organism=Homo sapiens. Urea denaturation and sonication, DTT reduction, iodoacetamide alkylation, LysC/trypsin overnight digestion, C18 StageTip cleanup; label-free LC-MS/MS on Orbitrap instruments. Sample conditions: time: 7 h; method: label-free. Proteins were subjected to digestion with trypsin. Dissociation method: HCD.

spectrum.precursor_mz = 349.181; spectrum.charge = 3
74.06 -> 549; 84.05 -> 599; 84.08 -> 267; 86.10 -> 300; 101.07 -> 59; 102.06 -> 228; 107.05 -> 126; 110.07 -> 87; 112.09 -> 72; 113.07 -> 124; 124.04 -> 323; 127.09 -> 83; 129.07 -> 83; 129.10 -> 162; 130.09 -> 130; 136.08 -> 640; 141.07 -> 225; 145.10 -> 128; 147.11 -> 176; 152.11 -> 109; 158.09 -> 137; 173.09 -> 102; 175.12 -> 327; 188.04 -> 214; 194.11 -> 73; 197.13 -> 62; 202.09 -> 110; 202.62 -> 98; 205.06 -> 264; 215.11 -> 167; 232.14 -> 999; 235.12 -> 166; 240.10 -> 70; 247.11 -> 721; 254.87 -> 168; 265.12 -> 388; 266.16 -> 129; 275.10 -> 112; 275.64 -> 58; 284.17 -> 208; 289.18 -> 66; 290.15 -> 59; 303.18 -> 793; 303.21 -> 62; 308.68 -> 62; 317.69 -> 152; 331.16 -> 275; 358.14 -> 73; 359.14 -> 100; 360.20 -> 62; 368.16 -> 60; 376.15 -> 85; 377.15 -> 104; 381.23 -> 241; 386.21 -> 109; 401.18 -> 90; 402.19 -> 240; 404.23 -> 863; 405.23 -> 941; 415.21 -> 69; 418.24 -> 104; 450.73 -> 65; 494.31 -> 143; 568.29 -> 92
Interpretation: QQEELDRK
Match confidence: 0.90
Share of listed intensity explained: 23%
Bond coverage: 4 of 7
Protein's organism: Homo sapiens
Precursor neutral mass: 1044.521 Da
Residues whose order the peaks leave open: Q1-E4
Fragment annotation: y1(2+) 74.06; E-18 immonium 84.05; K-17 immonium 84.08; L/I immonium 86.10; a1 101.07; E immonium 102.06; R-17 immonium 112.09; y1-18 129.10; y1-17 130.09; y1 147.11; y2(2+) 152.11; b2-17 240.10; y4(2+) 266.16; y2 303.21; b3-18 368.16; y6-18(2+) 386.21; y3 418.24; y7-17(2+) 450.73